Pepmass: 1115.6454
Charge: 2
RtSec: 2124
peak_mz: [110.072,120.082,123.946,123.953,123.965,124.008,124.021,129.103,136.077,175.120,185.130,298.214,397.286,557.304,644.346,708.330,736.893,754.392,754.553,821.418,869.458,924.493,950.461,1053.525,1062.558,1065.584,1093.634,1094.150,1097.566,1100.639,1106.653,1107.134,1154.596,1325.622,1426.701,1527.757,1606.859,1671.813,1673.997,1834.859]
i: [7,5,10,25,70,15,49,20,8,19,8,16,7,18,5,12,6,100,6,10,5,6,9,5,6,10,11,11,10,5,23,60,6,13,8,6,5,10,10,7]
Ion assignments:
prec-NH3(2+) 1107.134
prec-H2O(2+) 1106.653
y1 175.120
b5 557.304
b10 1065.584
y16 1673.997
b6 644.346
b8 869.458
Assignment: RTVAESPQPVPIAAVGQLLQR (90%)
Chemical formula: C98H168N30O29
Calculated mass: 2229.2593 Da
Cleavages seen: 5 of 20
Source protein: Conserved domain protein (DVU_1985, Q72AK7)
Taxon: Nitratidesulfovibrio vulgaris
Precursor neutral mass: 2229.276 Da
Probable second peptide in the scan: ALIVYGSTTGNTEYTAETIAR/2 at m/z 1116.08, with b2 185.130, b3 298.214, b4 397.286, y8 924.493, y13 1426.701, y14 1527.757, y16 1671.813, y17 1834.859

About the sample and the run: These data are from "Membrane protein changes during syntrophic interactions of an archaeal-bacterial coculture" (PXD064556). The study covers Nitratidesulfovibrio vulgaris str. Hildenborough and Methanococcus maripaludis S2. Experimental condition: material: whole cells; medium: CCMA medium, anaerobic, 37 °C; time: stationary phase. The sample was digested using trypsin. Instrument: Orbitrap Exploris 480; fragmentation: HCD.